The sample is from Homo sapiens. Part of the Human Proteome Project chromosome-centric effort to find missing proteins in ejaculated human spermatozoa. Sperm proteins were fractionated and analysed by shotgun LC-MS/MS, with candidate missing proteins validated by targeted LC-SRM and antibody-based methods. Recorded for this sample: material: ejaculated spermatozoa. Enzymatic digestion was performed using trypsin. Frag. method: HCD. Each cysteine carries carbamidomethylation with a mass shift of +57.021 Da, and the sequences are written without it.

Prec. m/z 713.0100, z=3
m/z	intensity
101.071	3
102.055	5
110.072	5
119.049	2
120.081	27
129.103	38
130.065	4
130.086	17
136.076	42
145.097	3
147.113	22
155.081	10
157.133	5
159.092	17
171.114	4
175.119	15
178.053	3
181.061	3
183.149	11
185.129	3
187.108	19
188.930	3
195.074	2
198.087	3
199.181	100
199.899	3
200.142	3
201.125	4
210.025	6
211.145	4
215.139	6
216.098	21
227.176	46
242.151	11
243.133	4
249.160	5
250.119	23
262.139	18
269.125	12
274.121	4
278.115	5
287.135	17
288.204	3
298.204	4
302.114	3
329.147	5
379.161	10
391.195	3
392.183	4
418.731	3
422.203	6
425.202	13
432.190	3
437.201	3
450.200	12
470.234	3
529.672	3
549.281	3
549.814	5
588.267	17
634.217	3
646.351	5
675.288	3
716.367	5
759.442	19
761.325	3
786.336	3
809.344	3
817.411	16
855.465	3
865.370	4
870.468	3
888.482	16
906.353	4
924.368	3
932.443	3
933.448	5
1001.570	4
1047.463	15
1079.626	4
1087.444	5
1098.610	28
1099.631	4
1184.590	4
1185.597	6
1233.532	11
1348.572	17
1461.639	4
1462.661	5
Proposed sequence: LLATNYLDWDDTKYYDK
Assignment confidence: very strong, 99%
Alternatives: none in contention
PTMs: none
Share of listed intensity explained: 61%
Bonds covered: 12 of 16
Observed mass: 2136.008 Da
Identified fragments: {"y1-H2O": 129.103, "y1-NH3": 130.086, "Imm-Y": 136.076, "y1": 147.113, "int LA-CO": 157.133, "Imm-W": 159.092, "int LA": 185.129, "int TN-H2O": 198.087, "a2": 199.181, "int TN": 216.098, "b2": 227.176, "int NY-CO": 250.119, "y2": 262.139, "int ATN-H2O": 269.125, "int DW-CO": 274.121, "int NY": 278.115, "int ATN": 287.135, "int DW": 302.114, "int TNY": 379.161, "int NYL": 391.195, "int YLD": 392.183, "y3": 425.202, "int ATNY": 450.200, "y4": 588.267, "y5": 716.367, "y6": 817.411, "y7": 932.443, "y8": 1047.463, "y9": 1233.532, "y10": 1348.572, "y11": 1461.639}